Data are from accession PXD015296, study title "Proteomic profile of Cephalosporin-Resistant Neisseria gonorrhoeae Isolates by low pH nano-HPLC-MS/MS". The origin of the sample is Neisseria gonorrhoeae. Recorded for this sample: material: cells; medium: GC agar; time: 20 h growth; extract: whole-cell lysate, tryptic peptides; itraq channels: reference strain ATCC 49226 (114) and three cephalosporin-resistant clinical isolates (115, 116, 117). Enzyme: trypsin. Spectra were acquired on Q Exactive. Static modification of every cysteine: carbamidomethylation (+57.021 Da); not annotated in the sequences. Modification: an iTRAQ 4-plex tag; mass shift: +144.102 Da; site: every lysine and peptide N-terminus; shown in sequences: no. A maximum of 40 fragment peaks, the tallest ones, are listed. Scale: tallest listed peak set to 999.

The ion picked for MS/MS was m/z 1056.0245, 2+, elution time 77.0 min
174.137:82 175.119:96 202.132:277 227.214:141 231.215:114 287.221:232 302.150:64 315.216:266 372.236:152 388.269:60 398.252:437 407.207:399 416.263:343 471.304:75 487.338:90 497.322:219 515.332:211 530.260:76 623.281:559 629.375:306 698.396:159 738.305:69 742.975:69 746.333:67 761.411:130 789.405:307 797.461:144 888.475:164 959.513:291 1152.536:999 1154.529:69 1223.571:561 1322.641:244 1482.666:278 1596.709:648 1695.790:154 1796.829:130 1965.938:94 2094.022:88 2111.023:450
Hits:
1. GITVNCVAPGFIDTDMTR (0.99)
Bonds covered: 12 of 17 | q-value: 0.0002 | Taxon: Neisseria gonorrhoeae
Annotated peaks:
174.137 82 a1
175.119 96 y1
202.132 277 b1
227.214 141 unknown
231.215 114 unknown
287.221 232 a2
302.150 64 PGF internal
315.216 266 b2
372.236 152 unknown
388.269 60 a3
398.252 437 b3-H2O
407.207 399 y3
416.263 343 b3
471.304 75 unknown
487.338 90 a4
497.322 219 b4-H2O
515.332 211 b4
530.260 76 PGFID internal
623.281 559 y5
629.375 306 b5
698.396 159 unknown
738.305 69 y6
742.975 69 unknown
746.333 67 unknown
761.411 130 a6
789.405 307 b6
797.461 144 unknown
888.475 164 b7
959.513 291 b8
1152.536 999 y10
1154.529 69 unknown
1223.571 561 y11
1322.641 244 y12
1482.666 278 y13
1596.709 648 y14
1695.790 154 y15
1796.829 130 y16
1965.938 94 unknown
2094.022 88 unknown
2111.023 450 unknown